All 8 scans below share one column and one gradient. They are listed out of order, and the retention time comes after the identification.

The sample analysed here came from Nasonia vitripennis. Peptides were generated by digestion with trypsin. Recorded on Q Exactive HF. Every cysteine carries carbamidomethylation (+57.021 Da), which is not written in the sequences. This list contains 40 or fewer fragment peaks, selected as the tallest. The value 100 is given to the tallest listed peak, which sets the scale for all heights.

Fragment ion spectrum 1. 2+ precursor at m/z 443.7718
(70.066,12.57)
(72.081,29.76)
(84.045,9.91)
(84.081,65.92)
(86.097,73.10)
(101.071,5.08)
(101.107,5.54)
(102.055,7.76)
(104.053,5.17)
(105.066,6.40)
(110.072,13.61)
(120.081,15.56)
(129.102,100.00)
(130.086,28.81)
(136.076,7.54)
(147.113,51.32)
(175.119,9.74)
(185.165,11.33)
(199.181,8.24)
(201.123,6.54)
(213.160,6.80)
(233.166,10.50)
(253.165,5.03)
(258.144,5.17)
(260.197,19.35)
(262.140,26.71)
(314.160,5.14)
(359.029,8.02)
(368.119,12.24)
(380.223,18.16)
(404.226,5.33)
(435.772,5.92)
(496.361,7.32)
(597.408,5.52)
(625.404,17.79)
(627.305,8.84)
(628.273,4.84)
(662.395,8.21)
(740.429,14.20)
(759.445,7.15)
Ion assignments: 147.113 is y1 +K; 262.140 is y2 +D; 496.361 is b4; 625.404 is b5 +E; 740.429 is b6 +D; 129.102 is y1-18; 130.086 is y1-17; 253.165 is b2-17; 597.408 is a5; 84.045 is imm E-18; 84.081 is imm K-17; 86.097 is imm L/I; 101.107 is imm K; 102.055 is imm E
Likeliest peptide: IRLIEDK 0.90
Eluted at 25.1 min

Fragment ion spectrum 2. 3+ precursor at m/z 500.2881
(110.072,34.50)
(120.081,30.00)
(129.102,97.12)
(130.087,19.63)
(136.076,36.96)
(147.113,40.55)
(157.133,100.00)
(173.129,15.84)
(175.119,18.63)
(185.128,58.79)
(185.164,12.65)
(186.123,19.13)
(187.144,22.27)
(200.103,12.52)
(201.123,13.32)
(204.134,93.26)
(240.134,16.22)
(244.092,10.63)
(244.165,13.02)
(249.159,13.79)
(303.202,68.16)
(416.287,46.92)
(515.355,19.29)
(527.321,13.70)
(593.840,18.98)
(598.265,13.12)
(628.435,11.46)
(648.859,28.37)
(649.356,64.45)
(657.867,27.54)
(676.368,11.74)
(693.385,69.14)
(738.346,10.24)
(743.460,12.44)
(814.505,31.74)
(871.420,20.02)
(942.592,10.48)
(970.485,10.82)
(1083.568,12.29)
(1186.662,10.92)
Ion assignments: 147.113 is y1 +K; 204.134 is y2 +G; 303.202 is y3 +V; 416.287 is y4 +I; 515.355 is y5 +V; 628.435 is y6 +L; 743.460 is y7 +D; 814.505 is y8 +A; 942.592 is y9 +K; 1186.662 is y11 +DE; 593.840 is y11(2+); 657.867 is y12(2+) +Q; 693.385 is y13(2+) +A; 185.128 is b2 +LA; 871.420 is b8; 1083.568 is b10 +LV; 129.102 is y1-18; 130.087 is y1-17; 186.123 is y2-18; 527.321 is y10-18(2+); 648.859 is y12-18(2+); 649.356 is y12-17(2+); 157.133 is a2; 200.103 is int. AQ; 244.092 is int. QD
Likeliest peptide: LAQDEKADLVIVGK 0.99
Eluted at 43.4 min

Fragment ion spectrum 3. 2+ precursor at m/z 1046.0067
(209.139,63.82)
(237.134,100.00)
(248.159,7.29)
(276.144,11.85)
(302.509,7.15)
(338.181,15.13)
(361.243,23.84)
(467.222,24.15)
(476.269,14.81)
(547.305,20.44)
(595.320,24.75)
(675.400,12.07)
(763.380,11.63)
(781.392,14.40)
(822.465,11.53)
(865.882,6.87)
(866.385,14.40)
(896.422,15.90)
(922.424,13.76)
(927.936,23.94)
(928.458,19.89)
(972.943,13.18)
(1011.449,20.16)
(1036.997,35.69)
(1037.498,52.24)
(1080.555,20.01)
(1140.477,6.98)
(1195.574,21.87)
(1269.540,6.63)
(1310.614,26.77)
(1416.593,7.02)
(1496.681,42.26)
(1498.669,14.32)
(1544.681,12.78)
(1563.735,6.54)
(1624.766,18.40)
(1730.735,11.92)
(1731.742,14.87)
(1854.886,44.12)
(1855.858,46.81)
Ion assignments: 248.159 is y2 +TK; 361.243 is y3 +L; 476.269 is y4 +D; 547.305 is y5 +A; 675.400 is y6 +K; 822.465 is y7 +F; 1080.555 is y9 +EE; 1195.574 is y10 +D; 1310.614 is y11 +D; 1496.681 is y12 +W; 1624.766 is y13 +K; 1854.886 is y15 +TE; 927.936 is y15(2+); 237.134 is b2 +HV; 338.181 is b3 +T; 467.222 is b4 +E; 595.320 is b5 +K; 781.392 is b6 +W; 896.422 is b7 +D; 1011.449 is b8 +D; 1140.477 is b9 +E; 1269.540 is b10 +E; 1416.593 is b11 +F; 1544.681 is b12 +K; 1730.735 is b14 +AD; 865.882 is b14(2+); 922.424 is b15(2+) +L; 972.943 is b16(2+) +T; 763.380 is b6-18; 209.139 is a2; 1036.997 is parent-18(2+); 1037.498 is parent-17(2+); 1731.742 is b14 M+1
Likeliest peptide: HVTEKWDDEEFKADLTK 0.99
Eluted at 41.6 min

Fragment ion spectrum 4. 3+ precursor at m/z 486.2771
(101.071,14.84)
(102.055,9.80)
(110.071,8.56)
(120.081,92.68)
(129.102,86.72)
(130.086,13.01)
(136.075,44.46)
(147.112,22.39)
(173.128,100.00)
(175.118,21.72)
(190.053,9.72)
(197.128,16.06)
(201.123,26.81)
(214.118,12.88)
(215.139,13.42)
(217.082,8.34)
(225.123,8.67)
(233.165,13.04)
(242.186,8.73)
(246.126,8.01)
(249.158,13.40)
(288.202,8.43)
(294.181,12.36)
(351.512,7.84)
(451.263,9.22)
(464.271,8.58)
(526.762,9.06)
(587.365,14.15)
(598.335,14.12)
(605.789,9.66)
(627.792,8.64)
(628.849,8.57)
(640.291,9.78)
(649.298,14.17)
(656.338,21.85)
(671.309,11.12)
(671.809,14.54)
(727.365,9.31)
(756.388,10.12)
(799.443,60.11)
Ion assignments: 175.118 is y1 +R; 288.202 is y2 +L; 587.365 is y4 +WL; 799.443 is y6 +PD; 464.271 is y7(2+) +K; 628.849 is y10(2+) +TDI; 201.123 is b2 +TV; 173.128 is a2
Likeliest peptide: TVTDIKPDWLLR 0.99
Eluted at 68.5 min

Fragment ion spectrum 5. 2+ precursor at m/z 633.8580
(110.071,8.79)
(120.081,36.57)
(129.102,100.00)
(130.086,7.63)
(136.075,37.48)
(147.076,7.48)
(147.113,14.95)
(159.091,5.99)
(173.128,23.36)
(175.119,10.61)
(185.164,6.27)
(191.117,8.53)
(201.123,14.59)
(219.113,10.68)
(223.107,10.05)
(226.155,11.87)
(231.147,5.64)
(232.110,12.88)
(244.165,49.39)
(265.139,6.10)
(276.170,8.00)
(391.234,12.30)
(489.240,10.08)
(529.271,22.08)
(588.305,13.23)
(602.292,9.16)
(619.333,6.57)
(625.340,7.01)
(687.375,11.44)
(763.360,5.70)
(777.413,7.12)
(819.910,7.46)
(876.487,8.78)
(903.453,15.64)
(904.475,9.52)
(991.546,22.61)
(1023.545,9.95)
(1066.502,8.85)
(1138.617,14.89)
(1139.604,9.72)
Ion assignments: 147.113 is y1 +K; 244.165 is y2 +P; 391.234 is y3 +F; 991.546 is y9; 1138.617 is y10 +F; 276.170 is b2 +KF; 777.413 is b7; 876.487 is b8 +V; 1023.545 is b9 +F; 129.102 is y1-18; 130.086 is y1-17; 226.155 is y2-18; 625.340 is parent-17(2+); 120.081 is imm F
Likeliest peptide: KFSTALEVFPK 0.99
Eluted at 53.6 min

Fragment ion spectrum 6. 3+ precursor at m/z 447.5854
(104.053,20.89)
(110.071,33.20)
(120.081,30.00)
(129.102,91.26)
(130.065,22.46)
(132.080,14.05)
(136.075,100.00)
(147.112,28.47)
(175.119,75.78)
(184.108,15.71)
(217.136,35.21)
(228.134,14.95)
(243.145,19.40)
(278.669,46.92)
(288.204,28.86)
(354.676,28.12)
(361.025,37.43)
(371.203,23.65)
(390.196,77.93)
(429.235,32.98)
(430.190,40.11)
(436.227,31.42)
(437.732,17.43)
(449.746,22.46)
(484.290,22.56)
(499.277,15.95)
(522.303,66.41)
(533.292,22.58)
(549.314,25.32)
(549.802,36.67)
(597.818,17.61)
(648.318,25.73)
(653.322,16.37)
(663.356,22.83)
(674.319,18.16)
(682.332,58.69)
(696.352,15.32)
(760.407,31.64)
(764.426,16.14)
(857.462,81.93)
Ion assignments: 175.119 is y1 +R; 436.227 is y3 +NF; 549.314 is y4 +I; 663.356 is y5 +N; 760.407 is y6 +P; 857.462 is y7 +P; 429.235 is y7(2+); 228.134 is b2 +LN; 484.290 is b4 +KQ; 371.203 is int. NKQ; 120.081 is imm F
Likeliest peptide: LNKQPPNINFR 0.99
Eluted at 33.7 min

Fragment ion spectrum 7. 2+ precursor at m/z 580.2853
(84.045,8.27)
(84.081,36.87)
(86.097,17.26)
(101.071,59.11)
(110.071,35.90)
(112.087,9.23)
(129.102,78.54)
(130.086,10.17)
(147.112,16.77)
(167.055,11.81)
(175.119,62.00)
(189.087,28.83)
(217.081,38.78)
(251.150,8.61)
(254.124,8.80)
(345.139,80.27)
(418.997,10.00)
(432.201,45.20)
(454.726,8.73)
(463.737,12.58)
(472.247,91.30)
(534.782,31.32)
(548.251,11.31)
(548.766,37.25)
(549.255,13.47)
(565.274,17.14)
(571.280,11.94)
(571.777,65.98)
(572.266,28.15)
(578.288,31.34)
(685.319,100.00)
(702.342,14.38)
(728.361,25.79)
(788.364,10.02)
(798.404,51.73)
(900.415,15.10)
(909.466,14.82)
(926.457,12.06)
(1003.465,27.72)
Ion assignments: 175.119 is y1 +R; 432.201 is y3 +PC; 702.342 is y6 +GGR; 472.247 is y8(2+) +QI; 217.081 is b2 +SE; 345.139 is b3 +Q; 572.266 is b6 +IGG; 728.361 is b7 +R; 685.319 is y6-17; 798.404 is y7-17; 926.457 is y8-17; 463.737 is y8-17(2+); 189.087 is a2; 571.280 is parent-18(2+); 84.045 is imm E-18; 86.097 is imm L/I; 101.071 is imm Q; 112.087 is imm R-17
Likeliest peptide: SEQIGGRPCR 0.99
Eluted at 11.2 min

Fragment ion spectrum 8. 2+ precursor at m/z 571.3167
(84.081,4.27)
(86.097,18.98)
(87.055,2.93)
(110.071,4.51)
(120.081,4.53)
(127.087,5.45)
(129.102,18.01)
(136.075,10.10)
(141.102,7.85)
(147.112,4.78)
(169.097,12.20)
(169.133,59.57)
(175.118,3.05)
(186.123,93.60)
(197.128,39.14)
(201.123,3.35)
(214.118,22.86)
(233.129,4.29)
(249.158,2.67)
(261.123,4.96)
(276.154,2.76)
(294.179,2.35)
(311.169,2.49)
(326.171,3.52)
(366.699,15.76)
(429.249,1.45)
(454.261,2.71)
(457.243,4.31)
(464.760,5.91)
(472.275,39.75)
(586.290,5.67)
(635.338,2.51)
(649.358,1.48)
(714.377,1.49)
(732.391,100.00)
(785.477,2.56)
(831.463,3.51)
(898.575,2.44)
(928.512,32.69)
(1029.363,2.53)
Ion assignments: 147.112 is y1 +K; 276.154 is y2 +E; 472.275 is y4 +PV; 635.338 is y5 +Y; 732.391 is y6 +P; 366.699 is y6(2+); 831.463 is y7 +V; 928.512 is y8 +P; 464.760 is y8(2+); 214.118 is b2 +NV; 311.169 is b3 +P; 129.102 is y1-18; 454.261 is y4-18; 714.377 is y6-18; 87.055 is a1; 186.123 is a2; 169.133 is int. VP-28; 197.128 is int. VP; 233.129 is int. PY-28; 261.123 is int. PY; 294.179 is int. PVP; 326.171 is int. PVE; 457.243 is int. PVPY; 586.290 is int. PYPVE; 84.081 is imm K-17; 136.075 is imm Y
Likeliest peptide: NVPVPYPVEK 0.99
Eluted at 48.0 min